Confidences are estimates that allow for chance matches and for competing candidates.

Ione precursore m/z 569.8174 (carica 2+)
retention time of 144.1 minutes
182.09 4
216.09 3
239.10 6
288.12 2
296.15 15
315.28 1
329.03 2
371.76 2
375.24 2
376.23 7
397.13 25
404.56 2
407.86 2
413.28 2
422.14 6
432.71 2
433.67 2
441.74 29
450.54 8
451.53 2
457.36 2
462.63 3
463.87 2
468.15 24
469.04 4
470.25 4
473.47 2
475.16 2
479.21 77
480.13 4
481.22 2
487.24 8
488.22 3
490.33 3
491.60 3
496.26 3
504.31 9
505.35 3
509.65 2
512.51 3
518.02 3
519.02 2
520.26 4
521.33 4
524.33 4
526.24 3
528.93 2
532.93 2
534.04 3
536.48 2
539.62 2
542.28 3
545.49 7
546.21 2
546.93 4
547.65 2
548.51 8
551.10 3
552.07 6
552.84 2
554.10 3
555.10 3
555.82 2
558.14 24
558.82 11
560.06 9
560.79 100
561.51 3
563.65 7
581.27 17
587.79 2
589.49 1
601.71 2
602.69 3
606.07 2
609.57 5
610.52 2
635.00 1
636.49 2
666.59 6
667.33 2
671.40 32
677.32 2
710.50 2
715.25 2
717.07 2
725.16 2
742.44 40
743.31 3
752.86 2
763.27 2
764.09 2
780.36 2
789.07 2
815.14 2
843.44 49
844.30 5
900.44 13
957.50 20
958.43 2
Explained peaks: y1+ 182.09; y2+ 239.10; y3+ 296.15; y4+ 397.13; y5+ 468.15; y6+ 581.27; b3+ 558.14; b4+ 671.40; b5+ 742.44; b6+ 843.44; b7+ 900.44; b8+ 957.50; precursor-H2O++ 560.79; y5+ isotope 469.04; b5+ isotope 743.31; b6+ isotope 844.30; b8+ isotope 958.43
Proposed peptide: (tmt)-NTIIATGGY (secure)
Elemental formula: C48[13C]4H84N11[15N]O16
Monoisotopic mass: 1137.6233 Da
Mass error: -2.7 ppm
Cleavages seen: 6 of 8
Taxon: Rattus norvegicus
Cleavage: one end was not made by the enzyme
Order taken from the database: N1-I3

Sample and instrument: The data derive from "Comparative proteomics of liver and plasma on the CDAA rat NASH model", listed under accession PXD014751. This sample is of Rattus norvegicus origin. Conditions of this sample: strain: Han Wistar (RjHan:WI); time: 12 weeks on diet; diet: CDAA and CSAA animals mixed in one TMT plex. The proteins were cleaved with trypsin. MS instrument: Orbitrap Fusion Lumos | fragmentation: CID. Expect fragment mass errors of up to 0.5 m/z.